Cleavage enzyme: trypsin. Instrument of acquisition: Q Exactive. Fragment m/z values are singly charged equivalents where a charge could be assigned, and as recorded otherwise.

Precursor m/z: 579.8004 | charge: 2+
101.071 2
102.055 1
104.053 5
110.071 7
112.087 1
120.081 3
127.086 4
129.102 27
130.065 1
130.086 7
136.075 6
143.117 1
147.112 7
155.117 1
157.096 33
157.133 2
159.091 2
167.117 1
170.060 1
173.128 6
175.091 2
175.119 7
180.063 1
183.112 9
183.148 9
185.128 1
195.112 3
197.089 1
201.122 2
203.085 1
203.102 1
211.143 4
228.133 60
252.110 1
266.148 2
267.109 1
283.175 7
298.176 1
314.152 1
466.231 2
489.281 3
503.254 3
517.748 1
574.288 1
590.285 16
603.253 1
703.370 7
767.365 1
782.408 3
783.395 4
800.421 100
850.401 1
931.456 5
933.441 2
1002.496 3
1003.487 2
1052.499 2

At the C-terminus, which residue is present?
The residue is arginine (R).

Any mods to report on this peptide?
No modification to report.

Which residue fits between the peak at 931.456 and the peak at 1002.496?
Observed 71.040, residue mass 71.037, matched to alanine (A).

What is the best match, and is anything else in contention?
GVAMPLSAQER
Estimated probability: 0.99

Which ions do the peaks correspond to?
101.07: imm(Q) | 102.06: imm(E) | 104.05: imm(M) | 112.09: imm(R-NH3) | 129.10: a2 | 157.10: b2 | 173.13: int. LS-CO | 175.09: int. AM-CO | 175.12: y1 | 183.11: int. LS-H2O | 183.15: int. PL-CO | 201.12: int. LS | 203.09: int. AM | 211.14: int. PL | 228.13: b3 | 298.18: int. PLS | 466.23: y8 2+ | 503.25: y4 | 590.29: y5 | 703.37: y6 | 782.41: y7-H2O | 783.40: y7-NH3 | 800.42: y7 | 931.46: y8 | 1002.50: y9

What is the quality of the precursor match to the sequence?
By calculation the m/z is 579.8004, which means an error of 0.0 ppm.